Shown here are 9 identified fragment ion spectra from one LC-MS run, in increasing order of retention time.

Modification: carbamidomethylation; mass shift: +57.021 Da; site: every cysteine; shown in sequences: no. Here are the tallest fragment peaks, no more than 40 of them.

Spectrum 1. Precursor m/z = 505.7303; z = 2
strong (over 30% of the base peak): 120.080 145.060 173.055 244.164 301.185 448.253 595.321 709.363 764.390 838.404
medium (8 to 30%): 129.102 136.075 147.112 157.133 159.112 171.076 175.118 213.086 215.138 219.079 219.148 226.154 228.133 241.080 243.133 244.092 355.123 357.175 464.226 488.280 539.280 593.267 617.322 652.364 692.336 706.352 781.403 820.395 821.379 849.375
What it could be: {"[Carbamyl]-EENFFGPK": 0.99}
Bond coverage: 7 of 7; Protein's organism: Homo sapiens
Fragment annotation: [(120.080, "immonium F"), (129.102, "y1-H2O"), (145.060, "a1"), (147.112, "y1"), (173.055, "b1"), (226.154, "y2-H2O"), (244.092, "int EN"), (244.164, "y2"), (301.185, "y3"), (448.253, "y4"), (595.321, "y5"), (692.336, "y6-NH3"), (709.363, "y6"), (820.395, "y7-H2O"), (821.379, "y7-NH3"), (838.404, "y7")]

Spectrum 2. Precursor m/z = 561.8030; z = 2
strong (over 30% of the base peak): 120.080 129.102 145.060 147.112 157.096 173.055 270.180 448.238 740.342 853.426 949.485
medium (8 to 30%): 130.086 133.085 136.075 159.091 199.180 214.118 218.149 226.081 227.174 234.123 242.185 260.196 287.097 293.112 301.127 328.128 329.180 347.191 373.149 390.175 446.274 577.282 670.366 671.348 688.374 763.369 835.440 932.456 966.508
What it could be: {"[Carbamyl]-LLIYETEAK": 0.99}
Bond coverage: 8 of 8; Protein's organism: Homo sapiens
Fragment annotation: [(129.102, "a1"), (130.086, "y1-NH3"), (136.075, "immonium Y"), (147.112, "y1"), (157.096, "b1"), (199.180, "int LI-CO"), (218.149, "y2"), (227.174, "int LI"), (242.185, "a2"), (270.180, "b2"), (293.112, "int YE"), (329.180, "y3-H2O"), (347.191, "y3"), (448.238, "y4"), (577.282, "y5"), (740.342, "y6"), (853.426, "y7"), (949.485, "y8-NH3"), (966.508, "y8")]

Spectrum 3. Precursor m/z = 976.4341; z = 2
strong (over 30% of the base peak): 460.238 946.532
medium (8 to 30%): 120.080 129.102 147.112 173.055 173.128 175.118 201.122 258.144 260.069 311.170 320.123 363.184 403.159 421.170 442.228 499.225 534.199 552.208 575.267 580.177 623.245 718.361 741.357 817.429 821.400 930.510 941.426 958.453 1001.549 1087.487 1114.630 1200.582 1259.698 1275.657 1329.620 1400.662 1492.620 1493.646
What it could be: {"[Carbamyl]-EFTMAEIEHFVDPSEK": 0.99}
Bond coverage: 12 of 15; Protein's organism: Homo sapiens
Fragment annotation: [(120.080, "immonium F"), (129.102, "y1-H2O"), (147.112, "y1"), (173.055, "b1"), (258.144, "y2-H2O"), (320.123, "b2"), (363.184, "y3"), (403.159, "b3-H2O"), (421.170, "b3"), (442.228, "y4-H2O"), (460.238, "y4"), (499.225, "int HFVD"), (534.199, "b4-H2O"), (552.208, "b4"), (575.267, "y5"), (623.245, "b5"), (821.400, "y7"), (941.426, "y8-NH3"), (958.453, "y8"), (1200.582, "y10"), (1329.620, "y11"), (1400.662, "y12"), (1492.620, "b12")]

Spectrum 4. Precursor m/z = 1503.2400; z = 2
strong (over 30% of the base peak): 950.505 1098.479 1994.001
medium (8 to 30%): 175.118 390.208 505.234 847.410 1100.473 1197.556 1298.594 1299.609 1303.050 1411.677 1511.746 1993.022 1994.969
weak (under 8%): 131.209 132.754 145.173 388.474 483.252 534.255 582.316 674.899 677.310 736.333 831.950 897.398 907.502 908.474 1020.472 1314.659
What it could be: {"ETAEAYLGQPVKHAVITVPAYFN[Deamidated]DSQR": 0.90}
Bond coverage: 7 of 26; Protein's organism: Homo sapiens
Fragment annotation: [(175.118, "y1"), (390.208, "y3"), (505.234, "y4"), (1098.479, "y9"), (1197.556, "y10"), (1298.594, "y11"), (1411.677, "y12")]

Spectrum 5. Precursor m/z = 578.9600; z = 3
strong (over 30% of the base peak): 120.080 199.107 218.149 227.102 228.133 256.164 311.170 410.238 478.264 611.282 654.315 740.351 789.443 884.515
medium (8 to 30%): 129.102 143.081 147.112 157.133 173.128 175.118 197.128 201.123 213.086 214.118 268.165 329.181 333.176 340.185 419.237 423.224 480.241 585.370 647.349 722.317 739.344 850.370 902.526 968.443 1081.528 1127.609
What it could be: {"[Carbamyl]-ALTVPELTQQMFDAK": 0.99}
Bond coverage: 11 of 14
Fragment annotation: [(120.080, "immonium F"), (129.102, "y1-H2O"), (147.112, "y1"), (197.128, "int VP"), (199.107, "int PE-CO"), (201.123, "y2-NH3"), (218.149, "y2"), (227.102, "int PE"), (228.133, "b2"), (311.170, "b3-H2O"), (329.181, "b3"), (333.176, "y3"), (340.185, "int PEL"), (410.238, "b4-H2O"), (480.241, "y4"), (611.282, "y5"), (654.315, "y11++"), (722.317, "y6-NH3"), (739.344, "y6"), (850.370, "y7-NH3"), (968.443, "y8"), (1081.528, "y9")]

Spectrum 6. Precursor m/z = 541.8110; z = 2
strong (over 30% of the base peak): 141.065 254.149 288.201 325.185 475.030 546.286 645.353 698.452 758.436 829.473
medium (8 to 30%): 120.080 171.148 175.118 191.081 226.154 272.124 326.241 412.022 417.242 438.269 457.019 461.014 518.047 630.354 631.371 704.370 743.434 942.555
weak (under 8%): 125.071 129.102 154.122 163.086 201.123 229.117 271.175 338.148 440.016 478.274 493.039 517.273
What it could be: {"[Carbamyl]-PLALVEEIR": 0.99}
Bond coverage: 8 of 8; Protein's organism: Homo sapiens
Fragment annotation: [(141.065, "b1"), (175.118, "y1"), (201.123, "int VE-CO"), (226.154, "a2"), (229.117, "int VE"), (254.149, "b2"), (271.175, "y2-NH3"), (288.201, "y2"), (325.185, "b3"), (417.242, "y3"), (438.269, "b4"), (546.286, "y4"), (645.353, "y5"), (758.436, "y6"), (829.473, "y7"), (942.555, "y8")]

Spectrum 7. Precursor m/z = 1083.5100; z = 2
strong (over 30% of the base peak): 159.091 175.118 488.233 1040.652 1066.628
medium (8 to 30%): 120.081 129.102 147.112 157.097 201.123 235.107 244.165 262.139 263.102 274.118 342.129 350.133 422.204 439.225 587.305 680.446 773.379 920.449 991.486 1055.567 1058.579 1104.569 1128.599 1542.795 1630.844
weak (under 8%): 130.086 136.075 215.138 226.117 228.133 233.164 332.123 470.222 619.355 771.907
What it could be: {"DFSWSPGGNIIAFWVPEDK with an M+1 precursor": 0.90}
Bond coverage: 11 of 18; Protein's organism: Homo sapiens
Fragment annotation: [(120.081, "immonium F"), (129.102, "y1-H2O"), (130.086, "y1-NH3"), (147.112, "y1"), (159.091, "immonium W"), (228.133, "int NI"), (235.107, "a2"), (262.139, "y2"), (263.102, "b2"), (274.118, "int SW"), (332.123, "b3-H2O"), (342.129, "int PED"), (350.133, "b3"), (439.225, "int PGGNI"), (470.222, "y4-H2O"), (488.233, "y4"), (587.305, "y5"), (773.379, "y6"), (920.449, "y7"), (991.486, "y8"), (1104.569, "y9"), (1542.795, "y14")]

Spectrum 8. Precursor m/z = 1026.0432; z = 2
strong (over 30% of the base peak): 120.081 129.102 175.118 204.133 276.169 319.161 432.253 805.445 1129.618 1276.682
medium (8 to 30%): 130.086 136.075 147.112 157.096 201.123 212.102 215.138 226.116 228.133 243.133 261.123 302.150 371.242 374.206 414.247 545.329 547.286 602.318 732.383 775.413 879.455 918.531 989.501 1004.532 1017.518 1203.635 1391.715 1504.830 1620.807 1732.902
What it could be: {"[Carbamyl]-FKLDLDFPNLPYLLDGK": 0.99}
Bond coverage: 11 of 16; Protein's organism: Homo sapiens
Fragment annotation: [(120.081, "immonium F"), (129.102, "y1-H2O"), (130.086, "y1-NH3"), (136.075, "immonium Y"), (147.112, "y1"), (204.133, "y2"), (212.102, "int PN"), (228.133, "int NL"), (261.123, "int PY"), (302.150, "b2-NH3"), (319.161, "y3"), (374.206, "int LPY"), (414.247, "b3-H2O"), (432.253, "b3"), (545.329, "y5"), (547.286, "b4"), (602.318, "int PYLLD"), (805.445, "y7"), (918.531, "y8"), (1017.518, "precursor-NH3++"), (1129.618, "y10"), (1276.682, "y11"), (1391.715, "y12"), (1732.902, "b14")]

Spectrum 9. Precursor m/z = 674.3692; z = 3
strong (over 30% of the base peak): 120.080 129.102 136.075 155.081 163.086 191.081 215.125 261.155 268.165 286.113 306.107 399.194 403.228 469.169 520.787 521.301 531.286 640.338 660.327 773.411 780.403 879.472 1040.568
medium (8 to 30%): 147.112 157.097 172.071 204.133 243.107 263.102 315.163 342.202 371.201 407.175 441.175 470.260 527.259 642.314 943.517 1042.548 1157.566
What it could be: {"[Carbamyl]-GANIQLLDLPGIIEGAAQGK": 0.99}
Bond coverage: 13 of 19; Protein's organism: Homo sapiens
Fragment annotation: [(129.102, "y1-H2O"), (147.112, "y1"), (155.081, "int PG"), (172.071, "b2"), (204.133, "y2"), (268.165, "int LPG"), (286.113, "b3"), (315.163, "y3-NH3"), (342.202, "int LLD"), (371.201, "a4"), (399.194, "b4"), (403.228, "y4"), (470.260, "int QLLD"), (520.787, "y11++"), (527.259, "b5"), (531.286, "y6"), (640.338, "b6"), (642.314, "y7-H2O"), (660.327, "y7"), (773.411, "y8"), (943.517, "y10"), (1040.568, "y11")]

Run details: The origin of the sample is Homo sapiens. The protein sample was treated with trypsin for digestion. Precursors were fragmented using HCD.